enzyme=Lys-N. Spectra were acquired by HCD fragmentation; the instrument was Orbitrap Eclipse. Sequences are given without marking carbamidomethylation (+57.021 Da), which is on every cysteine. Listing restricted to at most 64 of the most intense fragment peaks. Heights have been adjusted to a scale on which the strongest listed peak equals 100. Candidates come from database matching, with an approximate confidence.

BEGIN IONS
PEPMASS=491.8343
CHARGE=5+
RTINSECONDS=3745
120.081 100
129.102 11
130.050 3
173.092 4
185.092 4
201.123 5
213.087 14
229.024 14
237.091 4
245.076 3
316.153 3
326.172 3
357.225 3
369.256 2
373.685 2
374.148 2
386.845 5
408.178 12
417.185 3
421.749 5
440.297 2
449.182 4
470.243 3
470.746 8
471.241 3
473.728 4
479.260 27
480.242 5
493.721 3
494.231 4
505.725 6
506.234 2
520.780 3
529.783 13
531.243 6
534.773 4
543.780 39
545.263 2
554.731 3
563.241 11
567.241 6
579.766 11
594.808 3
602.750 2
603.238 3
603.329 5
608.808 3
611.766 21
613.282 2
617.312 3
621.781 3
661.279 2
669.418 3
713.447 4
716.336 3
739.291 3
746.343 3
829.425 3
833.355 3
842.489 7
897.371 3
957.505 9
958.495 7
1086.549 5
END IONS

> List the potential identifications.
1) KLRFPAEDEFPDLSAHNNHM[+15.9949]A, probability 99%

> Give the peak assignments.
120.081 imm(F), 173.092 y2-CH4SO, 185.092 int. PD-CO, 201.123 int. LS, 213.087 int. PD, 237.091 y2, 245.076 int. ED, 326.172 int. PDL, 357.225 b6²⁺, 374.148 y3, 408.178 y11³⁺, 417.185 y8-CH4SO²⁺, 421.749 b7²⁺, 449.182 y8²⁺, 470.746 b8-NH3²⁺, 473.728 y9-CH4SO²⁺, 479.260 b8²⁺, 505.725 y9²⁺, 531.243 y10-CH4SO²⁺, 534.773 b9-H2O²⁺, 543.780 b9²⁺, 554.731 y10-NH3²⁺, 563.241 y10²⁺, 579.766 y11-CH4SO²⁺, 602.750 y11-H2O²⁺, 608.808 b10-NH3²⁺, 611.766 y11²⁺, 617.312 b10²⁺, 713.447 b6, 739.291 y6, 842.489 b7, 897.371 y8, 957.505 b8, 1086.549 b9

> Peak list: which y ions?
y2, y3, y6, y8, y9, y10 and y11.

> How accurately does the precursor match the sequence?
m/z calculated: 491.8350. Resulting error: -1.4 ppm.

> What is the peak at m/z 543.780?
The ion b9²⁺ accounts for m/z 543.780: the first 9 residues (KLRFPAEDE), charge 2+.

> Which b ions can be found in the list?
b6, b7, b8, b9 and b10.